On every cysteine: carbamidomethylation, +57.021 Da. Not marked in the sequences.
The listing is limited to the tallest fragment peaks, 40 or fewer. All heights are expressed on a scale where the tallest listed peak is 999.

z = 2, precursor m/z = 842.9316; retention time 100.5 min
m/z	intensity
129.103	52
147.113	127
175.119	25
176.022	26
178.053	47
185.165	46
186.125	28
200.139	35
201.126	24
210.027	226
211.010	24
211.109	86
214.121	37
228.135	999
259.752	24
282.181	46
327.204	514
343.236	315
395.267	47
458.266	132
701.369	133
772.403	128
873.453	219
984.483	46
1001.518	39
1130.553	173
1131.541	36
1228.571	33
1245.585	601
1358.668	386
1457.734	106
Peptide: LNVIDEQTAGWDPVK, 99%
PTMs: none
Formula: C75H117N19O25
Monoisotopic mass: 1683.8468 Da
Precursor mass error: +1.1 ppm
Explained intensity: 87%
Bond coverage: 11 of 14
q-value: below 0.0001
Neutral mass: 1683.849 Da
Order not shown by the fragments: L1-N2, G10-W11, P13-V14
Fragment matches:
| m/z | ion |
|---|---|
| 129.103 | y1-18 |
| 147.113 | y1 |
| 186.125 | int NV-28 |
| 200.139 | a2 |
| 211.109 | b2-17 |
| 214.121 | int NV |
| 228.135 | b2 |
| 327.204 | b3 |
| 343.236 | y3 |
| 458.266 | y4 |
| 701.369 | y6 |
| 772.403 | y7 |
| 873.453 | y8 |
| 984.483 | y9-17 |
| 1001.518 | y9 |
| 1130.553 | y10 |
| 1245.585 | y11 |
| 1358.668 | y12 |
| 1457.734 | y13 |

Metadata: Protease used: trypsin. MS/MS acquired on Q Exactive.